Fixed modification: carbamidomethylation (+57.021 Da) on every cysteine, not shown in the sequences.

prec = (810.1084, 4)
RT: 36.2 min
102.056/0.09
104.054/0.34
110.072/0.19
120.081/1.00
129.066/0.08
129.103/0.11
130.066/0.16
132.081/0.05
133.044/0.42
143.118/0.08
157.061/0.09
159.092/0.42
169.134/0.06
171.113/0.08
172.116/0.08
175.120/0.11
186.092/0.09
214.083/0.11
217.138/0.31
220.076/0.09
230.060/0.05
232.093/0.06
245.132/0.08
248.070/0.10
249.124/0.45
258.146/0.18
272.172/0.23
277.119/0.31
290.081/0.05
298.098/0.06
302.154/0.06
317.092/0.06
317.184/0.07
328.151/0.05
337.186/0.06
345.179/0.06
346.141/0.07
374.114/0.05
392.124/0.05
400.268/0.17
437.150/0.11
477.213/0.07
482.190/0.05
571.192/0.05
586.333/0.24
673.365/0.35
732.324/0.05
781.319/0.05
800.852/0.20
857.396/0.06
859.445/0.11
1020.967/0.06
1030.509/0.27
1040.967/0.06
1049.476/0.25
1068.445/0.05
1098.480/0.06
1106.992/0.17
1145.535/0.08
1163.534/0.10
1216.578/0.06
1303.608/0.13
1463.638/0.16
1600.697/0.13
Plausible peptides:
  FECSSGLMLDGPTEIHCSADGNWSGEKPR 0.99
Mass error: +2.6 ppm | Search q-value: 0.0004 | Protein match: Complement factor H (CFH, F7E3H8) | Location: 184-212 | Protein's organism: Equus caballus | Measured neutral mass: 3236.404 Da | Residues the ladder does not order: F1-E2, S4-L7, P12-E14, G21-N22, G25-E26
Peak annotations: imm(F) = 120.081, a2 = 249.124, imm(W) = 159.092, imm(C(cam)) = 133.044, y6 = 673.365, imm(M) = 104.054, int(LM-28) = 217.138, b2 = 277.119, y9 = 1030.509, y19^2 = 1049.476, y5 = 586.333, y2 = 272.172, y14^2 = 800.852, imm(H) = 110.072, int(EK) = 258.146, y3 = 400.268, y20^2 = 1106.992, y13 = 1463.638, y12 = 1303.608, y14 = 1600.697, int(SSG-18) = 214.083, y1 = 175.120, b3 = 437.150, y7 = 859.445, y21^2 = 1163.534, int(CS) = 248.070, int(CS-28) = 220.076, imm(E) = 102.056, int(LM) = 245.132, int(GL) = 171.113, y10 = 1145.535, int(GL-28) = 143.118, y15^2 = 857.396, int(SSG) = 232.093, y19-17^2 = 1040.967, y6^2 = 337.186, int(GLM) = 302.154, y20-17^2 = 1098.480, int(SSGL) = 345.179, y18^2 = 1020.967, int(HC) = 298.098, y11 = 1216.578, y13^2 = 732.324, int(PTE) = 328.151, int(CSSG) = 392.124, int(CS-18) = 230.060, b7 = 781.319, int(EC) = 290.081

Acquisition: The sample was obtained from Equus caballus. Sample details: material: synovial fluid; extract: native (no depletion). Digestion enzyme: trypsin. What were the spectra measured on? Q Exactive.